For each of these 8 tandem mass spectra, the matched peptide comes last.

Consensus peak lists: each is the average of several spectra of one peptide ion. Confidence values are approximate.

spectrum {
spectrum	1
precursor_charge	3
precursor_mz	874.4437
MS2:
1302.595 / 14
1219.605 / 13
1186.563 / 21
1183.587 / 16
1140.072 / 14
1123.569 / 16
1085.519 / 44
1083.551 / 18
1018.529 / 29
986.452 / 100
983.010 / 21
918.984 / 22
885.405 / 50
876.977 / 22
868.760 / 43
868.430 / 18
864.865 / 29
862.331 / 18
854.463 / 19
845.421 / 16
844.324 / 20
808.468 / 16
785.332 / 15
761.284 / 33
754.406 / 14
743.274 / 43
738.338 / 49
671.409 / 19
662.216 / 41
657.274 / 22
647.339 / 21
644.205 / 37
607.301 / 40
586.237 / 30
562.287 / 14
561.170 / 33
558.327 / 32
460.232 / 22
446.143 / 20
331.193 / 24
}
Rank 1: SPASNEAQESLTIGIADEHIGAVVGR
How sure: highly likely
Labelled peaks:
558.327  y6
562.287  y11(2+)
586.237  b6
647.339  y13(2+)
657.274  b7
671.409  y7
754.406  y15(2+)
785.332  b8
808.468  y8
845.421  y25(3+)
854.463  y17(2+)
868.430  precursor-H2O(3+)
868.760  precursor-NH3(3+)
918.984  y18(2+)
983.010  y19(2+)
1018.529  y20(2+)
1123.569  y11
1140.072  y22(2+)
1183.587  y23(2+)
1186.563  b24-H2O(2+)

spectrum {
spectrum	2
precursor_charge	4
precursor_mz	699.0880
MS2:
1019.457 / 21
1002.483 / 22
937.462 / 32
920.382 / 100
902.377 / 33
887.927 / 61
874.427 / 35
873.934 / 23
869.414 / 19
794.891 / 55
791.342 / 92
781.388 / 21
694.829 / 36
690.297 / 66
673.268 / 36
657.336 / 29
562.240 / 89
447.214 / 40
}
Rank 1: SINWRPDKPSMLYWVETQDGGDAK
How sure: highly likely
Labelled peaks:
447.214  y5
562.240  y6
657.336  b5
673.268  y7-NH3
690.297  y7
791.342  y8
794.891  b13(2+)
869.414  b7
887.927  b14(2+)
902.377  y9-H2O
920.382  y9
937.462  b15(2+)
1019.457  y10

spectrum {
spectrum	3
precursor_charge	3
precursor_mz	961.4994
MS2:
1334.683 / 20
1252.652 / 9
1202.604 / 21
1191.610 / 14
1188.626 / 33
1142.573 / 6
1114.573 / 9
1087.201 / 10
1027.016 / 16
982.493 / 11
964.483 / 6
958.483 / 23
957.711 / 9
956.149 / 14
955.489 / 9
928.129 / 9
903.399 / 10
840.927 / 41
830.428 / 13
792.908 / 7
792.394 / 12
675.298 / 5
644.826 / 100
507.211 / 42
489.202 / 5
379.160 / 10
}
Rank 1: SQYGAPLLQPFPPPTPPPSLTPAHSER
How sure: highly likely
Labelled peaks:
379.160  b3
489.202  b5-H2O
507.211  b5
644.826  y12(2+)
792.394  y15(2+)
792.908  y15(2+) 13C
830.428  b8
840.927  y16(2+)
955.489  precursor-H2O(3+)
958.483  b9
1027.016  y19(2+)
1188.626  y22(2+)
1191.610  y11
1202.604  b11
1252.652  y24(2+)

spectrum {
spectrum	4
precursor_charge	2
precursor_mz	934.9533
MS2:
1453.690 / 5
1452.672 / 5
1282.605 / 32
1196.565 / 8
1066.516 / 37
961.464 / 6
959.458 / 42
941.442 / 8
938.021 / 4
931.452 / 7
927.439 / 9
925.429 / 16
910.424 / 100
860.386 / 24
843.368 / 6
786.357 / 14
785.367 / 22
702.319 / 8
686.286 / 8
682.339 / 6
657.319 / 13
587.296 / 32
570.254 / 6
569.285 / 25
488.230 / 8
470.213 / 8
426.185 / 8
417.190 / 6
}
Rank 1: STVEAVSEGVPMIC[Carbamidomethyl]HPR
How sure: highly likely
Labelled peaks:
417.190  b4
470.213  b5-H2O
488.230  b5
569.285  b6-H2O
587.296  b6
682.339  y5
785.367  b8-H2O
786.357  b8-H2O 13C
860.386  b9
910.424  y7
931.452  a10
941.442  b10-H2O
959.458  b10
1066.516  y9
1282.605  y11
1452.672  y13
1453.690  y13 13C

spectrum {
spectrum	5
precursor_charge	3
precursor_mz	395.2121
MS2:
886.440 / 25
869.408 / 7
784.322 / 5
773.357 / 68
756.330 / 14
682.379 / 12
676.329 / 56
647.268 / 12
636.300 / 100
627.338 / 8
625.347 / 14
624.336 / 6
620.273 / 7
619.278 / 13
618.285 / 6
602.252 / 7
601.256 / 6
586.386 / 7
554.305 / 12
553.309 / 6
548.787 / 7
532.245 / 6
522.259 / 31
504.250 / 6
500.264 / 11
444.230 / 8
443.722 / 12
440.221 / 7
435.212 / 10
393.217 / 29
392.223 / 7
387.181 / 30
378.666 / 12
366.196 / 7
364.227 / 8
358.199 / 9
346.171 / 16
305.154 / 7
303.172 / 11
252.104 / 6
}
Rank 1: SPILHNEAFR
How sure: almost certain
Labelled peaks:
252.104  int. HN
305.154  y2-NH3
364.227  int. ILH
366.196  y9(3+)
378.666  y6-NH3(2+)
387.181  y6(2+)
393.217  y3
435.212  y7-NH3(2+)
443.722  y7(2+)
444.230  y7(2+) 13C
500.264  y8(2+)
504.250  y4-H2O
522.259  y4
548.787  y9(2+)
618.285  y5-H2O
619.278  y5-NH3
620.273  y5-NH3 13C
636.300  y5
756.330  y6-NH3
773.357  y6
869.408  y7-NH3
886.440  y7

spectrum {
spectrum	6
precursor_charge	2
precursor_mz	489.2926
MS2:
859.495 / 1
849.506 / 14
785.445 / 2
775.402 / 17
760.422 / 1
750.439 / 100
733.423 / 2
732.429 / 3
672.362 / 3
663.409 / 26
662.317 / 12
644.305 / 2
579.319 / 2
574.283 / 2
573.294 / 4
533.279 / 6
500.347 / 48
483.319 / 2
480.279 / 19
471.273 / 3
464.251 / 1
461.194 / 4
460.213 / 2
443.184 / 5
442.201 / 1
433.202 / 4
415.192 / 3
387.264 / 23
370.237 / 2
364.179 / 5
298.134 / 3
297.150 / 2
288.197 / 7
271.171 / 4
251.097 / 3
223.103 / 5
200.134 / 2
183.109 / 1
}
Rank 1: QVSYLVIR
How sure: almost certain
Labelled peaks:
200.134  a2
223.103  int. SY-CO
251.097  int. SY
271.171  y2-NH3
288.197  y2
297.150  b3-H2O
298.134  b3-NH3
364.179  int. SYL
370.237  y3-NH3
387.264  y3
460.213  b4-H2O
461.194  b4-NH3
480.279  precursor-H2O(2+)
483.319  y4-NH3
500.347  y4
573.294  b5-H2O
574.283  b5-NH3
663.409  y5
672.362  b6-H2O
732.429  y6-H2O
733.423  y6-H2O 13C
750.439  y6
785.445  b7-H2O
849.506  y7

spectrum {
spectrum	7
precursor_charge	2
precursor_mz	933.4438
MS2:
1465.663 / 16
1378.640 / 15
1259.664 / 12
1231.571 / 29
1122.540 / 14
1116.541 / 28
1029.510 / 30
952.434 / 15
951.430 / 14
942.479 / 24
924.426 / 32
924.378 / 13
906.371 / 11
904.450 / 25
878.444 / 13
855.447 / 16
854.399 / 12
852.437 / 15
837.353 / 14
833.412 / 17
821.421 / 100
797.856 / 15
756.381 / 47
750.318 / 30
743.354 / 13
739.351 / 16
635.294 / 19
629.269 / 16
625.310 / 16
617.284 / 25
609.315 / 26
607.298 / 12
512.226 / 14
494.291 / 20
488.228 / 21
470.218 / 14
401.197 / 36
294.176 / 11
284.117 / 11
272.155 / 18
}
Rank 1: TGIESFDSSSVFDSIFK
How sure: almost certain
Labelled peaks:
272.155  b3
294.176  y2
401.197  b4
470.218  b5-H2O
488.228  b5
494.291  y4
607.298  a6
609.315  y5
617.284  b6-H2O
635.294  b6
739.351  y6-NH3
750.318  b7
756.381  y6
797.856  y14(2+)
837.353  b8
854.399  y15(2+)
855.447  y7
906.371  b9-H2O
924.378  b9
924.426  precursor-H2O(2+)
942.479  y8
1029.510  y9
1116.541  y10
1231.571  y11
1378.640  y12
1465.663  y13

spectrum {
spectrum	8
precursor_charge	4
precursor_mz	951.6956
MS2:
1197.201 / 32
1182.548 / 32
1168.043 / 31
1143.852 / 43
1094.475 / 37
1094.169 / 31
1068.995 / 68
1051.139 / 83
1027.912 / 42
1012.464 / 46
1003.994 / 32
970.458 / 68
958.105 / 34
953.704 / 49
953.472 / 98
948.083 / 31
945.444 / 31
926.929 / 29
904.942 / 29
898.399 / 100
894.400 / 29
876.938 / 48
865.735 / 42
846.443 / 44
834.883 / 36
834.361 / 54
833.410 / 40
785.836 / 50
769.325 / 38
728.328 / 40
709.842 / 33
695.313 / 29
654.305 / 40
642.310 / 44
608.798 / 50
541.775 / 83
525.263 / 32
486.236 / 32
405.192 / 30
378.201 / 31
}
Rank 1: TLYFEDPDHQGHQVGPDDPSITDAVVHIDEMLGR
How sure: highly likely
Labelled peaks:
378.201  b3
525.263  b4
654.305  b5
769.325  b6
833.410  y7
834.361  b14(2+)
876.938  y16(2+)
945.444  b26(3+)
970.458  y8
1012.464  y28(3+)
1068.995  y20(2+)
1182.548  y22(2+)
1197.201  y32(3+)

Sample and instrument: Sample species: Zea mays. For these spectra the fragmentation method was CID.